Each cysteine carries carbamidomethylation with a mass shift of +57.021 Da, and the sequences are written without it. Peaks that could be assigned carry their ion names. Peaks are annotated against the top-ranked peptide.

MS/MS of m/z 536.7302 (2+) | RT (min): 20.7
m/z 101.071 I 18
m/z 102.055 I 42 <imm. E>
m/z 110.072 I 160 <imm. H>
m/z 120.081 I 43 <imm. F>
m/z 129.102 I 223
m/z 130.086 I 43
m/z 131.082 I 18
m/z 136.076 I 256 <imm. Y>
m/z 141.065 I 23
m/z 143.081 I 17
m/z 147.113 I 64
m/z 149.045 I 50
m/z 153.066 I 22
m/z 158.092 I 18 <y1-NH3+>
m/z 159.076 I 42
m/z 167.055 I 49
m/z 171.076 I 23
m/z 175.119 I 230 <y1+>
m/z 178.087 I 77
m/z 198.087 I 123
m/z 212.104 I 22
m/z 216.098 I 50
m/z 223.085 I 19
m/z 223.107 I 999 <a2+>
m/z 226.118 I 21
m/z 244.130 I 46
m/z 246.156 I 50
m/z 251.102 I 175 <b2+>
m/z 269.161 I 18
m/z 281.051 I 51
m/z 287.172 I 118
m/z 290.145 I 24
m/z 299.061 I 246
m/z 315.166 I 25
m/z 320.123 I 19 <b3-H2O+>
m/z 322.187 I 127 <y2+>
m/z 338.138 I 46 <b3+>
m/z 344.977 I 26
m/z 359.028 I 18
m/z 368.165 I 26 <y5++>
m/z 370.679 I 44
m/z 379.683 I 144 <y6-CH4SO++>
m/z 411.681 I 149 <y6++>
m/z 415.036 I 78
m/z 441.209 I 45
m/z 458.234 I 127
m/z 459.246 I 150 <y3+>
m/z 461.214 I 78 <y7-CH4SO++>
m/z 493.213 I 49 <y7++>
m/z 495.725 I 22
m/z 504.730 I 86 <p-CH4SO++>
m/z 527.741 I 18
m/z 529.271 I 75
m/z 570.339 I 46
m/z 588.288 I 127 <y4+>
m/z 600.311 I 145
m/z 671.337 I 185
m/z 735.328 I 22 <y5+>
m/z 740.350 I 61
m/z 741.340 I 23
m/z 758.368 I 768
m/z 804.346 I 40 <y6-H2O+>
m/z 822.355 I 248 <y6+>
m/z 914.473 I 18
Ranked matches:
#1 SYSM(ox)EHFR	0.99
Mods: oxidation on M4; Theoretical neutral mass: 1071.4444 Da; Bond coverage: 7 of 7; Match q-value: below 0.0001; Protein match: Pro-opiomelanocortin (POMC, P01189); Position in protein: 138-145; Taxon: Homo sapiens; Order not shown by the fragments: none

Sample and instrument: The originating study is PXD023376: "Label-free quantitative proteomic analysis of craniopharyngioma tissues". Sample source (organism): Homo sapiens. Recorded for this sample: material: tumor tissue; clinical group: adamantinomatous craniopharyngioma. enzyme=trypsin. Instrument used: Q Exactive Plus. Fragmentation used: HCD.